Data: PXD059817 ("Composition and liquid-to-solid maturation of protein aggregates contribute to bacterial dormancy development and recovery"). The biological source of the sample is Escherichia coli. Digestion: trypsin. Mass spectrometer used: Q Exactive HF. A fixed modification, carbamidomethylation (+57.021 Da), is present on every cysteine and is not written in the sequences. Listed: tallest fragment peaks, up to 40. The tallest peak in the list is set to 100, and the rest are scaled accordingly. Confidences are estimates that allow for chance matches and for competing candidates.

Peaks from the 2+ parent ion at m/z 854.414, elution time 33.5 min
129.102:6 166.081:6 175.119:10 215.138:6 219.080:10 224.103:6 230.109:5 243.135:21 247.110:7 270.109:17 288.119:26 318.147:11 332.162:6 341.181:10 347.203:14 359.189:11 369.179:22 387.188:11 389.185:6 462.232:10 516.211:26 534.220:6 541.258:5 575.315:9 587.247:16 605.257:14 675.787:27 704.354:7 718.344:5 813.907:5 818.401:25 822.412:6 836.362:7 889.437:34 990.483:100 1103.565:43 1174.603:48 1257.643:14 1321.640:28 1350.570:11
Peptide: ESAVM[Oxidation]AITANELDTAR (prob. 0.99)
Elemental formula: C69H118N20O28S
Theoretical neutral mass: 1706.8145 Da
Explained intensity: 86%
Bond coverage: 12 of 15
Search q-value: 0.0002
Protein match: L-arabinose-binding periplasmic protein (araF, P02924)
Location: 157-172
Protein's organism: Escherichia coli
Order taken from the database: E1-A3, T14-A15
Fragment annotation: 175.119 [y1], 215.138 [internal IT], 219.080 [internal M[Oxidation]A], 243.135 [internal EL], 247.110 [internal VM[Oxidation]], 270.109 [b3-H2O], 288.119 [b3], 318.147 [internal AVM[Oxidation]], 332.162 [internal M[Oxidation]AI], 347.203 [y3], 369.179 [b4-H2O], 387.188 [b4], 389.185 [internal AVM[Oxidation]A], 462.232 [y4], 516.211 [b5-H2O], 534.220 [b5], 541.258 [b6-CH4SO], 575.315 [y5], 587.247 [b6-H2O], 605.257 [b6], 704.354 [y6], 718.344 [b7], 818.401 [y7], 822.412 [p-CH4SO²⁺], 889.437 [y8], 990.483 [y9], 1103.565 [y10], 1174.603 [y11], 1257.643 [y12-CH4SO], 1321.640 [y12]